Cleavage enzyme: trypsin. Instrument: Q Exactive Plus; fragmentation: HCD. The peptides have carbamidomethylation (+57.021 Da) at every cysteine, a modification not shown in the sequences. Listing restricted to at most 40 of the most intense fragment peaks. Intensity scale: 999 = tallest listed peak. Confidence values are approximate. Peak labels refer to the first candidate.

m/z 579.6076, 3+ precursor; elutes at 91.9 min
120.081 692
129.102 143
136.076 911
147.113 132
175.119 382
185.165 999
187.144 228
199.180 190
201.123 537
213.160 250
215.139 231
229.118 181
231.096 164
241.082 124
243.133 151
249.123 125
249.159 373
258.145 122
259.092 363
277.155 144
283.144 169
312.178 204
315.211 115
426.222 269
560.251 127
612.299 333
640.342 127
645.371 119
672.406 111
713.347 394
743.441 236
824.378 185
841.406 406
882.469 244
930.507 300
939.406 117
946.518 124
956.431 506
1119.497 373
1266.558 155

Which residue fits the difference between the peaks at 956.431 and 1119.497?
Subtraction gives 163.066, which matches the residue mass of tyrosine (Y) (163.063).

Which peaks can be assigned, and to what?
175.119 = y1 | 312.178 = y2 | 426.222 = y3 | 612.299 = y4 | 713.347 = y5 | 841.406 = y6 | 956.431 = y7 | 1119.497 = y8 | 560.251 = y8++ | 1266.558 = y9 | 213.160 = b2 | 824.378 = y6-NH3 | 939.406 = y7-NH3 | 185.165 = a2 | 215.139 = int. IE-CO | 231.096 = int. EE-CO | 241.082 = int. EE-H2O | 243.133 = int. IE | 259.092 = int. EE | 120.081 = immonium F | 136.076 = immonium Y

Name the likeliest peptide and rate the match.
VIEEFYN(+0.98)QTWNHR (prob. 98%)

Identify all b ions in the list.
b2.

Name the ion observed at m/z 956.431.
Ion y7 is the peak at m/z 956.431: the last 7 residues (NQTWNHR), charge 1+.